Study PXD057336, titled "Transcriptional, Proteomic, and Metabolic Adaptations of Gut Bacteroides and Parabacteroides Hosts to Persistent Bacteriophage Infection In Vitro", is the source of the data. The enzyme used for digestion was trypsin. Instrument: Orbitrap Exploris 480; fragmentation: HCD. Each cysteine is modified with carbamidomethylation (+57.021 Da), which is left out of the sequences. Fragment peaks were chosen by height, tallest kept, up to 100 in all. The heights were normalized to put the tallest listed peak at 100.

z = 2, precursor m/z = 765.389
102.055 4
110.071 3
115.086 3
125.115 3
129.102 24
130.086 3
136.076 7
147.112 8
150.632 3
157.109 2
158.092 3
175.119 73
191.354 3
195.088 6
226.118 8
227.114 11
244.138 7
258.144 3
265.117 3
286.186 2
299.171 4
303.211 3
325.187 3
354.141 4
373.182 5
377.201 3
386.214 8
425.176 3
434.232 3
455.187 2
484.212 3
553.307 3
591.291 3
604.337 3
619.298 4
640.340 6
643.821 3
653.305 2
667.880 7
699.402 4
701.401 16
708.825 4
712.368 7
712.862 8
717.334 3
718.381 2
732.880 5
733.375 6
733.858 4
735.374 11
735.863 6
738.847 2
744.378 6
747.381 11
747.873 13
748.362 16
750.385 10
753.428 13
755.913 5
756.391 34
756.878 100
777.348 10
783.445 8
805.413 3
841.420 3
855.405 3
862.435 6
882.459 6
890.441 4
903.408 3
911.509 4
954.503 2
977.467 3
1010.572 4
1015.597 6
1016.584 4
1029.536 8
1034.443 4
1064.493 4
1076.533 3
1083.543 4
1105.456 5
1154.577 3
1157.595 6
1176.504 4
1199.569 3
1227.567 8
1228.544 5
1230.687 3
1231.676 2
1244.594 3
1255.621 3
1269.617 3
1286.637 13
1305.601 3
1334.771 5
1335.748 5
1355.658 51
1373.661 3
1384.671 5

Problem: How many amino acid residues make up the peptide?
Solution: Peptide length = 12 residues.

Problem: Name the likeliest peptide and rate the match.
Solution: SREQFELSSYKR
How sure: 99%

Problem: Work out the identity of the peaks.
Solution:
- imm(E), 102.055
- imm(Y), 136.076
- y1-H2O, 157.109
- y1-NH3, 158.092
- y1, 175.119
- b2-NH3, 227.114
- b2, 244.138
- y2-NH3, 286.186
- y2, 303.211
- b3, 373.182
- b4-NH3, 484.212
- y4, 553.307
- y5, 640.340
- y10 2+, 643.821
- y11-H2O 2+, 712.862
- y6, 753.428
- precursor-H2O 2+, 756.391
- precursor-NH3 2+, 756.878
- b6, 777.348
- a7, 862.435
- y7, 882.459
- b7, 890.441
- b8, 977.467
- y8, 1029.536
- b9, 1064.493
- y9, 1157.595
- a10, 1199.569
- b10, 1227.567
- y10-NH3, 1269.617
- y10, 1286.637
- b11, 1355.658

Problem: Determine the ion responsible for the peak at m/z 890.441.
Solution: The ion b7 accounts for m/z 890.441: the first 7 residues (SREQFEL), charge 1+.

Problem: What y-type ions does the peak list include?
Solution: y1, y2, y4, y5, y6, y7, y8, y9 and y10.

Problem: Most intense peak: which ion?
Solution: Peak m/z 756.878 -> precursor-NH3 2+: the whole peptide after loss of ammonia.

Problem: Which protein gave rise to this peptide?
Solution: Small ribosomal subunit protein uS10 (rpsJ, Q8A475, Bacteroides thetaiotaomicron), residues 60 to 71 (not unique: other genes encoding it, 1).